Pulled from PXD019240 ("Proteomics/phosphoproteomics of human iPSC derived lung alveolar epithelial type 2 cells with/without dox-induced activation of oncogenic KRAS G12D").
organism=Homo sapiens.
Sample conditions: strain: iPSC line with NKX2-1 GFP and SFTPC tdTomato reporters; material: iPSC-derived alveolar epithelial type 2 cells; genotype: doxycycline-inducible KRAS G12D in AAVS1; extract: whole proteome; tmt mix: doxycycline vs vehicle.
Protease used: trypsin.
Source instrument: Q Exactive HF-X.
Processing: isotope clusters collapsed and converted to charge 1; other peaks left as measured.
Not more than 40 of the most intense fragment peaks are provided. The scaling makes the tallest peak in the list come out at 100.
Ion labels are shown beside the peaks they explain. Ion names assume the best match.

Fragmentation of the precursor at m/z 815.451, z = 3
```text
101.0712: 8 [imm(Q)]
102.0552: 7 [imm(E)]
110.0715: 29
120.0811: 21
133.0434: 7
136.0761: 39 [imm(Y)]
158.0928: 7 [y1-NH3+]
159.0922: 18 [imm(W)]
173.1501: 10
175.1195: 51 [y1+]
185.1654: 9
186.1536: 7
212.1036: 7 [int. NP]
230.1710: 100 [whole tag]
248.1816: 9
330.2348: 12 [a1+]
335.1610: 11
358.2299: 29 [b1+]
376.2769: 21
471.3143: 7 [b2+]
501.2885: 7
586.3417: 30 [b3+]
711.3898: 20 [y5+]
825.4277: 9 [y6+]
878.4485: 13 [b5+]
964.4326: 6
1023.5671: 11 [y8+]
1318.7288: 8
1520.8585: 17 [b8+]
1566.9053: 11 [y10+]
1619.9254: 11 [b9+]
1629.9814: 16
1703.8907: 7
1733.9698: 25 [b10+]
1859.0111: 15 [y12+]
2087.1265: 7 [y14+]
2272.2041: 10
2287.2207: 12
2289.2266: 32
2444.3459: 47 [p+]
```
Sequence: (tmt)-QLDYEWK(tmt)VVNPYYLR (0.99)
PTMs: a TMT 6/10/11-plex tag on the N-terminus and a TMT 6/10/11-plex tag on K7; Matched intensity: 69%; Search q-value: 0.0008; From protein: 5'-AMP-activated protein kinase catalytic subunit alpha-1 (PRKAA1, Q13131); Location: 430-444; Species: Homo sapiens; Residues the ladder does not order: Y4-E5, W6-K7, P11-L14